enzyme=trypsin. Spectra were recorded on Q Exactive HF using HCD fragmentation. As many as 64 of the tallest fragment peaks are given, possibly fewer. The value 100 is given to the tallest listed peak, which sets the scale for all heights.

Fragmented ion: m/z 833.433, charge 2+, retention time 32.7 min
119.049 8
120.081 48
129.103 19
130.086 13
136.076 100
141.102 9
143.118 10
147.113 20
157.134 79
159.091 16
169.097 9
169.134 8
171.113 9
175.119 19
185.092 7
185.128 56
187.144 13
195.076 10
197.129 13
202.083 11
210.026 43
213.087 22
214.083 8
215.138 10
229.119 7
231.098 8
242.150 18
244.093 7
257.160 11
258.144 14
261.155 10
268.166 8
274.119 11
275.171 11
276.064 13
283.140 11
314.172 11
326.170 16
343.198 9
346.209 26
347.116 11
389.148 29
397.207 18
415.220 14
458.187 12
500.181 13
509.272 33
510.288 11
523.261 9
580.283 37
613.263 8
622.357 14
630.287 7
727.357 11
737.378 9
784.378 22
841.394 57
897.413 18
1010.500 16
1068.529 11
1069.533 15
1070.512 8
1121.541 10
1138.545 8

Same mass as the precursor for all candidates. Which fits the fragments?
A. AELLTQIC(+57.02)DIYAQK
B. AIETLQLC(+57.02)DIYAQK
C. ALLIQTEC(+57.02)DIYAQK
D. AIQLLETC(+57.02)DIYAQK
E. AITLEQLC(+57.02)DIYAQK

B fits best. Per candidate, the matched b and y ions number 10 for A, 12 for B, 8 for C, 8 for D and 10 for E.

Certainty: very high
Peak annotations:
mz,ion
147.113,y1
275.171,y2
346.209,y3
509.272,y4
622.357,y5
737.378,y6
897.413,y7
1010.500,y8
1138.545,y9
185.128,b2
314.172,b3
415.220,b4
129.103,y1-H2O
130.086,y1-NH3
257.160,y2-H2O
258.144,y2-NH3
397.207,b4-H2O
510.288,b5-H2O
157.134,a2
187.144,internal TL-CO
197.129,internal TL-H2O
213.087,internal ET-H2O
215.138,internal TL
229.119,internal DI
231.098,internal ET
242.150,internal LQ
276.064,internal C(+57.02)D
343.198,internal TLQ
389.148,internal LC(+57.02)D
136.076,immonium Y